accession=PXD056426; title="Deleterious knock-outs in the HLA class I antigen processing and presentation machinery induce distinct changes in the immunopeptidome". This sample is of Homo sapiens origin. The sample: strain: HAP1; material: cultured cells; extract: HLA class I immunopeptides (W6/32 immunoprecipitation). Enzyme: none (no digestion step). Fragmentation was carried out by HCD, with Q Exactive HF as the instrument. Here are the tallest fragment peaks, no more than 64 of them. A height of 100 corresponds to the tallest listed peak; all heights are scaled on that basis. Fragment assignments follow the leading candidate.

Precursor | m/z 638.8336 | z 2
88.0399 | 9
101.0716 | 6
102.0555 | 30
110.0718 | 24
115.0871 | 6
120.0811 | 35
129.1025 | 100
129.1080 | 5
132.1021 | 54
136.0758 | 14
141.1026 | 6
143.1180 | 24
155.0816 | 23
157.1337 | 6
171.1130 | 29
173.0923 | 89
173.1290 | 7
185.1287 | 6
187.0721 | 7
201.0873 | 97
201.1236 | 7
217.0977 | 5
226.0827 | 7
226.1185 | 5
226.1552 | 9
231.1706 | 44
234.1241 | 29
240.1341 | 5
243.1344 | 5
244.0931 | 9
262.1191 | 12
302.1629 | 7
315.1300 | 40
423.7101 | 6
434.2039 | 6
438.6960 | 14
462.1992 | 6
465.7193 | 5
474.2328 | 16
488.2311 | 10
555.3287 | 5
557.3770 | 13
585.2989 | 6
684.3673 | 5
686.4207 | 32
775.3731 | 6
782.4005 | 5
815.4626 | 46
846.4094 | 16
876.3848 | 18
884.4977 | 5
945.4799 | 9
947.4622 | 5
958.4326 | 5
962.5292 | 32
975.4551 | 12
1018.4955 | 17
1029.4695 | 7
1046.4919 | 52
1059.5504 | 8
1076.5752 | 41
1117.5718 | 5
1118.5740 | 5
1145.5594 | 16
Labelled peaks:
y1 132.1021
y2 231.1706
y5 557.3770
y6 686.4207
y7 815.4626
y8 962.5292
y9 1076.5752
b2 201.0873
b3 315.1300
b4 462.1992
b7 876.3848
b7^2+ 438.6960
b8 975.4551
b8^2+ 488.2311
b9 1046.4919
b10 1145.5594
y9-NH3 1059.5504
b8-NH3 958.4326
b9-NH3 1029.4695
a2 173.0923
a4 434.2039
a8 947.4622
a9 1018.4955
a10 1117.5718
internal VA-CO 143.1180
internal VA 171.1130
internal EN-H2O 226.0827
internal NF-CO 234.1241
internal EN 244.0931
internal NF 262.1191
E immonium 102.0555
F immonium 120.0811
a10 isotope 1118.5740
ID: AENFEERVAVL
Match confidence: 99%
Modified residues: none; Chemical formula: C56H89N15O19; Calculated mass: 1275.6459 Da; Precursor error: +5.3 ppm; Matched intensity: 71%; Cleavages seen: 9 of 10; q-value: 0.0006; Protein: Son of sevenless homolog 2 (SOS2, Q07890); Protein's organism: Homo sapiens; Precursor neutral mass: 1275.653 Da